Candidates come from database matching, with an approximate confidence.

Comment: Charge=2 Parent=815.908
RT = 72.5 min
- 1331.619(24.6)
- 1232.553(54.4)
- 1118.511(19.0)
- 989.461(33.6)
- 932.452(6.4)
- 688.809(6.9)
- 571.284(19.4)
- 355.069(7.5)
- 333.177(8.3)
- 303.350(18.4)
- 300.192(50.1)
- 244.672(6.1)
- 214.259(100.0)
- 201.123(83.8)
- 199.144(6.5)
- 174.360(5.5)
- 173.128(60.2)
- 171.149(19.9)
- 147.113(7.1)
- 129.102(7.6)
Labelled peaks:
m/z 147.11: y1 +K
m/z 333.18: y3 +GE
m/z 571.28: y5 +HT
m/z 932.45: y8 +DFV
m/z 989.46: y9 +G
m/z 1118.51: y10 +E
m/z 1232.55: y11 +N
m/z 1331.62: y12 +V
m/z 201.12: b2 +TV
m/z 300.19: b3 +V
m/z 129.10: y1-18
m/z 173.13: a2
m/z 171.15: int(VV-28)
m/z 199.14: int(VV)
Call: TVVVNEGDFVHTGEK [0.99]
Elemental formula: C71H111N19O25
Intensity explained: 74%
Cleavages seen: 9 of 14
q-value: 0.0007
Order taken from the database: T1-V2, D8-V10, H11-T12, G13-E14

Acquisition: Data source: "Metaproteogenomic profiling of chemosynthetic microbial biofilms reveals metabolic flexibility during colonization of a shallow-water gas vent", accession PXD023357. Sample conditions: organism: microbial mat metagenome (Epsilon- and Gammaproteobacteria); material: filamentous microbial biofilm; setting: shallow-water marine gas vent, about 3 m depth; extract: total protein, Laemmli buffer and urea, in-gel trypsin digest; method: label-free nanoLC-MS/MS, C18, Q Exactive HF, data-dependent acquisition. The protease used was trypsin.